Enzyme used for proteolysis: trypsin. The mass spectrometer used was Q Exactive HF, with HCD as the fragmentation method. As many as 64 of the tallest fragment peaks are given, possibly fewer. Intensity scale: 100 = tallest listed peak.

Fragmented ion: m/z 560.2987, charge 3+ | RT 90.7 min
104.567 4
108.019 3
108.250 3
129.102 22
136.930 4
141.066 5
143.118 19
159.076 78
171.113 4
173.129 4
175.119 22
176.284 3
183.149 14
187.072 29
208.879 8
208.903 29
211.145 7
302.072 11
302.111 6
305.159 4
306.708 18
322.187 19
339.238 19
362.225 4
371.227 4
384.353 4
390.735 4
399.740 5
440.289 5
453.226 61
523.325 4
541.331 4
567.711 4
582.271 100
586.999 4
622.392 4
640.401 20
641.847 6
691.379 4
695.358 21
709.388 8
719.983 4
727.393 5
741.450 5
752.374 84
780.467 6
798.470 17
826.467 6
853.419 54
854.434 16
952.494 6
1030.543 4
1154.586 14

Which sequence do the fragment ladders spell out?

Precursor m/z 560.2987 at 3+ works out to 1677.874 Da neutral mass.

y series read C-terminus first; origin at water plus a proton (19.018):
y1 175.119: +156.101 = R
y2 322.187: +147.068 = F
y3 453.226: +131.039 = M
y4 582.271: +129.045 = E
y5 695.358: +113.087 = L/I
y6 752.374: +57.016 = G
y7 853.419: +101.045 = T
y8 952.494: +99.075 = V
y10 1154.586: +202.092 = tentatively A + M, or T + T, order unknown
From the final y ion to the whole peptide (MH+): 524.30 = a gap, not read here

b series, read from the N-terminus, beginning at a proton (1.007):
b 187.072: +186.065 = tentatively W, or A + D, or E + G, order unknown
b 727.393: +540.321 = a gap, not read here
b 826.467: +99.074 = V

Joining the ladders at b 187.072 and y 1154.586: 338.23 = a gap, not read here

Result: {186.065}{338.23}{202.092}VTGLEMFR, incomplete where a mass is shown. L = Leu or Ile.

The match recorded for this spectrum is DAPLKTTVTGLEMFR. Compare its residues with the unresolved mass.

The gap of 186.065 is DA, calculated 186.064.
The gap of 338.23 is PLK, calculated 338.232.
The gap of 202.092 is TT, calculated 202.095.
Peptide mass: 1677.876 Da (calculated).

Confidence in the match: 99%
Assigned peaks: 143.118 internal GL-CO, 159.076 a2, 171.113 internal GL, 175.119 y1, 183.149 internal PL-CO, 187.072 b2, 211.145 internal PL, 305.159 y2-NH3, 322.187 y2, 339.238 internal PLK, 371.227 internal VTGL, 440.289 internal PLKT, 453.226 y3, 541.331 internal PLKTT, 582.271 y4, 640.401 internal PLKTTV, 641.847 y11^2, 695.358 y5, 709.388 b7-H2O, 727.393 b7, 752.374 y6, 798.470 a8, 826.467 b8, 853.419 y7, 952.494 y8, 1154.586 y10